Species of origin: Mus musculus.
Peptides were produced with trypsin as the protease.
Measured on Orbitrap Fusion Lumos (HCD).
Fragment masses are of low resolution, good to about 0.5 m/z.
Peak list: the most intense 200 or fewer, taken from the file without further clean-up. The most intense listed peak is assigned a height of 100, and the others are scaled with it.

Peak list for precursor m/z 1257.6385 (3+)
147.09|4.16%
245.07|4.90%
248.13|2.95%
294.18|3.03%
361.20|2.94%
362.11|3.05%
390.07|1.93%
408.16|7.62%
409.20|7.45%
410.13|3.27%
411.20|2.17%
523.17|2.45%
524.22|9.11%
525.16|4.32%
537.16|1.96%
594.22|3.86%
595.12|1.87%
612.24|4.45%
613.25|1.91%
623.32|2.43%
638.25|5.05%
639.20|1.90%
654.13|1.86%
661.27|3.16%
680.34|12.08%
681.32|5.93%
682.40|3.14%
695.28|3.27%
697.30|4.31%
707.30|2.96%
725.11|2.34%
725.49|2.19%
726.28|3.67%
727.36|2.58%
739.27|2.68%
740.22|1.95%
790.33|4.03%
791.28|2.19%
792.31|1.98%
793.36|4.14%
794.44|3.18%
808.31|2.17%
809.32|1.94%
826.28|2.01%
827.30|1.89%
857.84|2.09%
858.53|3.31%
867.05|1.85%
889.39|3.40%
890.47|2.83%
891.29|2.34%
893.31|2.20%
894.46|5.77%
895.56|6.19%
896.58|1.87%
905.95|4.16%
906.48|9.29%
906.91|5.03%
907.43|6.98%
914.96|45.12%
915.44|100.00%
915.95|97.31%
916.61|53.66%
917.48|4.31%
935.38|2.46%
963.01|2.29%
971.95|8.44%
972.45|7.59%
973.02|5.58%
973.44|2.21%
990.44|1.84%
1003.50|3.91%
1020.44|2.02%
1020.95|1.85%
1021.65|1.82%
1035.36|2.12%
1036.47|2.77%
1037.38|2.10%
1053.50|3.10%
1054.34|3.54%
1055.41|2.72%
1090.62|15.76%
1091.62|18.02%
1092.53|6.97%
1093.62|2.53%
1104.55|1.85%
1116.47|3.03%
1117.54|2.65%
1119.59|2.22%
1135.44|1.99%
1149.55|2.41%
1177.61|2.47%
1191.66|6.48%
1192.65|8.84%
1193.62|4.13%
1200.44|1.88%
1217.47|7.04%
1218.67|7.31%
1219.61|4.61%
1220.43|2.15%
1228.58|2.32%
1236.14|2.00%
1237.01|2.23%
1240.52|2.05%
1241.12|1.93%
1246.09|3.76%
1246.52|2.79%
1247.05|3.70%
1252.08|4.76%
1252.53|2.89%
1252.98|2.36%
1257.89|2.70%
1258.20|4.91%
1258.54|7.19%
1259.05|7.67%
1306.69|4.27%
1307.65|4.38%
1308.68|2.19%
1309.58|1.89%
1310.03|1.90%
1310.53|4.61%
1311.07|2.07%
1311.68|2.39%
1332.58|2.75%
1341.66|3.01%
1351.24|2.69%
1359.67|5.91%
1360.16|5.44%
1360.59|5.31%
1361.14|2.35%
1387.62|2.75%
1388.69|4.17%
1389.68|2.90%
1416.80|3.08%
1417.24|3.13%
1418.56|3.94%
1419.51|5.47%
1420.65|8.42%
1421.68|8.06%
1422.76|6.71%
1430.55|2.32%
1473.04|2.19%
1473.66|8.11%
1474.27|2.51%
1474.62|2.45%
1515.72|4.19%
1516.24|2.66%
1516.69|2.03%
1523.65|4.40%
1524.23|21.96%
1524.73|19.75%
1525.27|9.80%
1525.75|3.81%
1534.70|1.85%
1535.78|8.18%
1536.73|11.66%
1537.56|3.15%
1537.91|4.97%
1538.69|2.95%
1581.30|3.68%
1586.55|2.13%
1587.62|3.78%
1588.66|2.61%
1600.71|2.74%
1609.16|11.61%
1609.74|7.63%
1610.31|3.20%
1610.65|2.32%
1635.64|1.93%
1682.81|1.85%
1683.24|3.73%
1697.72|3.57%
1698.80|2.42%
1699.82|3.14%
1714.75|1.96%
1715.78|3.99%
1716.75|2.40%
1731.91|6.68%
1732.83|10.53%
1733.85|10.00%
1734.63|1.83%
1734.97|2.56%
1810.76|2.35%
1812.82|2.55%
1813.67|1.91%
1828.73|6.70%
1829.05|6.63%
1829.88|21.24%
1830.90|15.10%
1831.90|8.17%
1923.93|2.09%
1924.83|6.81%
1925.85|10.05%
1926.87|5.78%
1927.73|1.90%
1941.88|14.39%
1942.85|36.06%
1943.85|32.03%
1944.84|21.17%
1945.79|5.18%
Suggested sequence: EDYFGITNLVEHPAQLNPPVDN[Deamidated]DTPVTLGVYLTK
Match probability: 0.25
Next best: EDYFGITNLVEHPAQLN[Deamidated]PPVDNDTPVTLGVYLTK 0.25; EDYFGITN[Deamidated]LVEHPAQLNPPVDNDTPVTLGVYLTK 0.20; EDYFGITNLVEHPAQLNPPVDNDTPVTLGVYLTK picked at isotope +1 0.10; another sequence or form 0.20
Peak annotations (best match): {"147.09": "y1", "245.07": "b2", "248.13": "y2", "361.20": "y3", "408.16": "b3", "524.22": "y4", "525.16": "y4 isotope", "612.24": "b5", "613.25": "b5 isotope", "623.32": "y5", "680.34": "y6", "681.32": "y6 isotope", "707.30": "b6-18", "793.36": "y7", "808.31": "b7-18", "826.28": "b7", "894.46": "y8", "906.48": "y17-18^2", "915.44": "y17^2", "971.95": "b17^2", "972.45": "y18^2", "1053.50": "b9", "1090.62": "y10", "1191.66": "y11", "1306.69": "y12", "1307.65": "y12 isotope", "1359.67": "y25^2", "1418.56": "b12", "1421.68": "y13", "1422.76": "y13 isotope", "1473.66": "y27^2", "1515.72": "b13", "1524.23": "y28^2", "1536.73": "y14", "1537.56": "y14 isotope", "1609.16": "y30^2", "1715.78": "y16-17", "1716.75": "y16-17 isotope", "1732.83": "y16", "1733.85": "y16 isotope", "1829.88": "y17", "1830.90": "y17 isotope", "1925.85": "y18-18", "1941.88": "b17"}